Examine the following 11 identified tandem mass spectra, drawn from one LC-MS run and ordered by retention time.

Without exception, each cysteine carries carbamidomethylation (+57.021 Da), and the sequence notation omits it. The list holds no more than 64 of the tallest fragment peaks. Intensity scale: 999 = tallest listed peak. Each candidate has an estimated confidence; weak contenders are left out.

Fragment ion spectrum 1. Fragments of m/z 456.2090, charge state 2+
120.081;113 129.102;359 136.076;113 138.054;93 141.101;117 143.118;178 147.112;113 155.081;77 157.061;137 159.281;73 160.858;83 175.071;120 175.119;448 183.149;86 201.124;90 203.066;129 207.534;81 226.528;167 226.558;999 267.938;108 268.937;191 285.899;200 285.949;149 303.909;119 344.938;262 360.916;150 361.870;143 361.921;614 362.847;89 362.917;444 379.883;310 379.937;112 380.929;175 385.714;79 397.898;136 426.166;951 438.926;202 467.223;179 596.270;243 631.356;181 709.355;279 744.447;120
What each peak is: {"y1": 175.12, "y3": 467.22, "y4": 596.27, "y5": 709.36, "b2": 203.07, "a2": 175.07, "Imm-Y": 136.08}
Ranked matches:
1. SDLEYER [90%]
PTMs: none
Monoisotopic mass: 910.4032 Da

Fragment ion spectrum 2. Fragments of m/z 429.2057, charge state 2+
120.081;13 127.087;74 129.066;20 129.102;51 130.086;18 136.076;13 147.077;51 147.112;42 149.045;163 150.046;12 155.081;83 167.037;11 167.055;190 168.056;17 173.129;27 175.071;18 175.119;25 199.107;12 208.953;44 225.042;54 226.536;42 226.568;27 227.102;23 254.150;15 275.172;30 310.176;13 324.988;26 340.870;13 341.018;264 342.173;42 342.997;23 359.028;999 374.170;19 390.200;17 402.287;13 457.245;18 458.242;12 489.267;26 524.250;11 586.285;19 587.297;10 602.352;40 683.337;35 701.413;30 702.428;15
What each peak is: {"y1": 147.11, "y2": 310.18, "y3": 457.25, "y4": 586.29, "y5": 683.34, "y5^2": 342.17, "b2": 175.07, "y1-H2O": 129.10, "y1-NH3": 130.09, "a2": 147.08, "Imm-F": 120.08, "Imm-Y": 136.08}
Ranked matches:
1. SSPEFYK [90%]
PTMs: none
Monoisotopic mass: 856.3967 Da

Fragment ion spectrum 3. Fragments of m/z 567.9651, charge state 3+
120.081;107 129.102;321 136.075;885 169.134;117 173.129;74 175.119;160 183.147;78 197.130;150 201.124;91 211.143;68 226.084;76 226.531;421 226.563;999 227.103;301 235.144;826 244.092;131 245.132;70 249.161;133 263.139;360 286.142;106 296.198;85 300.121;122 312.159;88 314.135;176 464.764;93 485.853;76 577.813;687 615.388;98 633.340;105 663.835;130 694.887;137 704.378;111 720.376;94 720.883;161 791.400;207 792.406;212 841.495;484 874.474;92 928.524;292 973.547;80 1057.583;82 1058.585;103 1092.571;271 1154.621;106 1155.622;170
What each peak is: {"y6": 615.39, "y8": 841.50, "y9": 928.52, "y9^2": 464.76, "y10": 1057.58, "y11": 1154.62, "y11^2": 577.81, "y13^2": 663.84, "y14^2": 720.38, "b2": 263.14, "y1-H2O": 129.10, "b2-H2O": 245.13, "a2": 235.14, "int(PE)": 227.10, "int(LGD)": 286.14, "int(PES)": 314.14, "Imm-Y": 136.08, "y14^2 isotope": 720.88, "y10 isotope": 1058.59}
Ranked matches:
1. VYLGDPESPEAAGLRK [90%]
PTMs: none
Monoisotopic mass: 1700.8733 Da
Protein match: Nuclear pore protein (FOMPIDRAFT_1051823, S8E3S0)

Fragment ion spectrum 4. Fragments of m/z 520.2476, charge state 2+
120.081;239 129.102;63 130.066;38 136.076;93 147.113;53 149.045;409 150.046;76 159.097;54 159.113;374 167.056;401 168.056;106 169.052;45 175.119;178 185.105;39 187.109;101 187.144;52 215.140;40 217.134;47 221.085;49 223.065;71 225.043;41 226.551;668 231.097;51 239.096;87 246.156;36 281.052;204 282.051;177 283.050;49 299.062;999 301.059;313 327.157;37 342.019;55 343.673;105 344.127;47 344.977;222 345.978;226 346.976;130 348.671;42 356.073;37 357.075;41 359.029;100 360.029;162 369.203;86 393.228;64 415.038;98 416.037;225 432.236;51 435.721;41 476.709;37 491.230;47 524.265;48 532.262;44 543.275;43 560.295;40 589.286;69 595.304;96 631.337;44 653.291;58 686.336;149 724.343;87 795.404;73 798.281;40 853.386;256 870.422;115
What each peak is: {"y1": 175.12, "y2": 246.16, "y3": 393.23, "y4": 524.27, "y5": 595.30, "y6": 724.34, "y7": 853.39, "b2": 187.11, "a2": 159.11, "Imm-F": 120.08}
Ranked matches:
1. SVEEAMFAR [99%]
PTMs: none
Monoisotopic mass: 1038.4804 Da
Another precursor seems to contribute: FPTLTEPSPGYHGR (3+, m/z 520.26): y3 369.20, y4 532.26, y5 589.29, y6 686.34, y8 870.42

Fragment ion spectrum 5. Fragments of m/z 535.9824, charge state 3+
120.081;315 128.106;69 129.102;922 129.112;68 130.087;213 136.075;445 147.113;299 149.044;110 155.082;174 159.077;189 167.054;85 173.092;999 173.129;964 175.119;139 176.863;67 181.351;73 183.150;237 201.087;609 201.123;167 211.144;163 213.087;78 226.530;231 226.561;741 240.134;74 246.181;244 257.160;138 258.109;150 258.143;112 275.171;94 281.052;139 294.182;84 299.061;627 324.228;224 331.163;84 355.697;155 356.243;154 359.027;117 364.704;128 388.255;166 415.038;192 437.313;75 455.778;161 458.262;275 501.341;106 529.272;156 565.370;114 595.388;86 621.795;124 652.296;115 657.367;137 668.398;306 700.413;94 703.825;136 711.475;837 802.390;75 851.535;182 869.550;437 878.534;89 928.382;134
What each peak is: {"y1": 147.11, "y2": 246.18, "y4": 458.26, "y6": 668.40, "y8": 878.53, "b5": 529.27, "b6": 657.37, "b7^2": 364.70, "y1-H2O": 129.10, "y1-NH3": 130.09, "b7-H2O^2": 355.70, "a1": 129.11}
Ranked matches:
1. RDTGVKAPLPLPDVK [90%]
PTMs: none
Monoisotopic mass: 1604.9250 Da
Protein match: proline--tRNA ligase (FOMPIDRAFT_1128514, S8DXT1)

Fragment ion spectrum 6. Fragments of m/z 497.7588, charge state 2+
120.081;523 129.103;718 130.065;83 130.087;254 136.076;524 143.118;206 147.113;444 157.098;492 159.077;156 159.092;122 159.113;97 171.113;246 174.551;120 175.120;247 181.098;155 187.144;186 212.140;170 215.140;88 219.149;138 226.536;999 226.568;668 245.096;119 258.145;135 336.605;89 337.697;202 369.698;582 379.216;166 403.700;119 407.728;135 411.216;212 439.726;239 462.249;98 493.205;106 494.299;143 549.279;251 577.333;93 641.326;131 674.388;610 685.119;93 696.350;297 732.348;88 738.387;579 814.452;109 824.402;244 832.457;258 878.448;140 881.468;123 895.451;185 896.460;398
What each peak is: {"y1": 175.12, "y3": 462.25, "y4": 549.28, "y5": 696.35, "y6": 824.40, "y7": 895.45, "b2": 171.11, "y6-H2O^2": 403.70, "a2": 143.12, "Imm-F": 120.08, "Imm-W": 159.09}
Ranked matches:
1. VAQFSWTR [99%]
PTMs: none
Monoisotopic mass: 993.5032 Da
Protein match: Ammonium-dependent carbamoyl phosphate synthetase (FOMPIDRAFT_95678, S8FML4)
Another precursor seems to contribute: VGTPM(ox)FTVK (2+, m/z 498.27): y1 147.11, b2 157.10, b3 258.15, y4 494.30, y6 738.39, y8 896.46

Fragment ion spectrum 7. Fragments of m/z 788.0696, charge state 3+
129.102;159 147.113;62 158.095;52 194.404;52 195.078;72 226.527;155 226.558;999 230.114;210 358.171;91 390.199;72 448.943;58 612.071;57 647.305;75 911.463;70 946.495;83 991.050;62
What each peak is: {"y1": 147.11, "y3": 390.20, "y5": 647.31, "b2": 230.11, "b3": 358.17, "y1-H2O": 129.10}
Ranked matches:
1. TQQLALSLADKVNSM(ox)VEQNEK [90%]
PTMs: oxidation on M15
Monoisotopic mass: 2361.1846 Da
Protein match: Eukaryotic translation initiation factor 3 subunit C (NIP1, S8FND6)

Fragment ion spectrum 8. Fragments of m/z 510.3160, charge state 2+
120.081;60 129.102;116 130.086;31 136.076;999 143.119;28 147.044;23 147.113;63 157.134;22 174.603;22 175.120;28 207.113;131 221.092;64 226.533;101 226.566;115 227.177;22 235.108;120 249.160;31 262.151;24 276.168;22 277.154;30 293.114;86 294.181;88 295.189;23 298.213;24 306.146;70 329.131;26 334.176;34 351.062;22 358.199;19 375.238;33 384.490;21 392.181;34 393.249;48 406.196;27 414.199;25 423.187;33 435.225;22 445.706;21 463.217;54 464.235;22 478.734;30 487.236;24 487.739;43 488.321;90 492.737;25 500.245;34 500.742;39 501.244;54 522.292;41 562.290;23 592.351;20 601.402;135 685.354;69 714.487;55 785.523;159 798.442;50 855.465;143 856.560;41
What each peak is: {"y1": 175.12, "y2": 262.15, "y3": 375.24, "y4": 488.32, "y5": 601.40, "y6": 714.49, "y7": 785.52, "y8": 856.56, "b2": 235.11, "b3": 306.15, "a2": 207.11, "int(LL)": 227.18, "int(ALL)": 298.21, "Imm-Y": 136.08}
Ranked matches:
1. YAALLIISR [99%]
PTMs: none
Monoisotopic mass: 1018.6175 Da
Another precursor seems to contribute: YGLYEVFK (2+, m/z 509.77): y1 147.11, b2 221.09, y2 294.18, b3 334.18, y3 393.25, y4 522.29, y5 685.35, y6 798.44, y7 855.47

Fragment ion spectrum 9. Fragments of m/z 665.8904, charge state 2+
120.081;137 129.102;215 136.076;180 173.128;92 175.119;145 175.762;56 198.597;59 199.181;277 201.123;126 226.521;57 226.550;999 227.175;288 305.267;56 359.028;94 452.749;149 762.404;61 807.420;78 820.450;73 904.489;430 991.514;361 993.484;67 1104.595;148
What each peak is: {"y1": 175.12, "y8": 904.49, "y8^2": 452.75, "y9": 991.51, "y10": 1104.60, "b2": 227.18, "a2": 199.18, "int(IS-CO)": 173.13, "int(IS)": 201.12, "Imm-F": 120.08}
Ranked matches:
1. LLISPTSPTFVR [90%]
PTMs: none
Monoisotopic mass: 1329.7656 Da

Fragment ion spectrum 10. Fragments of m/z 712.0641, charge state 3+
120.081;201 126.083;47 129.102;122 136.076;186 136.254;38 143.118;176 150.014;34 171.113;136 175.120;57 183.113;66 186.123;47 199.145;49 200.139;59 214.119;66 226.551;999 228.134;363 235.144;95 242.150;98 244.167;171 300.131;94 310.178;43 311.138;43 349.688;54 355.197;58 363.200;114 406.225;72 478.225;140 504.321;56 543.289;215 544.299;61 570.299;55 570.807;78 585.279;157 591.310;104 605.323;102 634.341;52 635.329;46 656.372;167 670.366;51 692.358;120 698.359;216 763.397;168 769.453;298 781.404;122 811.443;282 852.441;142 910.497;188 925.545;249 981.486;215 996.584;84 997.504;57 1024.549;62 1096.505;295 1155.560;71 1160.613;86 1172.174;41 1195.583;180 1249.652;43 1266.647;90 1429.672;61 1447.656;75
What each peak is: {"y2": 244.17, "y5": 543.29, "y6": 656.37, "y7": 769.45, "y9": 925.55, "y10": 996.58, "b5": 585.28, "b6": 698.36, "b6^2": 349.69, "b7": 811.44, "b7^2": 406.23, "b8": 910.50, "b9": 1024.55, "b11^2": 605.32, "b12": 1266.65, "y1-H2O": 129.10, "y3-NH3": 355.20, "b12-NH3": 1249.65, "a6": 670.37, "int(AGV)": 228.13, "int(NNA)": 300.13, "Imm-Y": 136.08}
Ranked matches:
1. HGYINLLVNNAGVLLGNQPK [99%]
PTMs: none
Monoisotopic mass: 2133.1695 Da
Protein match: NAD-binding protein (FOMPIDRAFT_152453, S8DQE6)
Another precursor seems to contribute: AVAYTAIYEGTSFATLDSTR (3+, m/z 713.02): b2 171.11, y1 175.12, b3 242.15, y3 363.20, y4 478.23, y5 591.31, y6 692.36, y7 763.40, y11 1155.56

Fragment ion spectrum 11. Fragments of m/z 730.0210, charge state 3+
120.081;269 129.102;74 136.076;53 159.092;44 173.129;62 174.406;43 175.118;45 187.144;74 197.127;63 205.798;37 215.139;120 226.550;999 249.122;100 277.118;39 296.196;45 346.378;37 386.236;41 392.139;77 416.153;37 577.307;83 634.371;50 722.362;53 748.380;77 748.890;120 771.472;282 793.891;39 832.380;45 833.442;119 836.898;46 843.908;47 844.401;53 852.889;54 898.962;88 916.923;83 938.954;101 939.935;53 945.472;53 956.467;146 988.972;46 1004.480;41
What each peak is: {"y1": 175.12, "y9^2": 577.31, "y13^2": 748.38, "y15^2": 833.44, "y16^2": 898.96, "y17^2": 956.47, "b2": 277.12, "b3": 392.14, "a2": 249.12, "Imm-F": 120.08}
Ranked matches:
1. FEDMGIGGLDQEFSAIFRR [90%]
PTMs: none
Monoisotopic mass: 2187.0419 Da
Protein match: Vesicular-fusion protein SEC18 (FOMPIDRAFT_1037363, S8E611)

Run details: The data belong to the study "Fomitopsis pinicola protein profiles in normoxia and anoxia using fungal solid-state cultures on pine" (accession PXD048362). The sample was prepared from Fomitopsis pinicola. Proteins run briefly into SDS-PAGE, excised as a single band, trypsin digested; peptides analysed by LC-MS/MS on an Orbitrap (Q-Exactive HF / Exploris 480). The digesting enzyme was trypsin. Recorded on Orbitrap Exploris 480.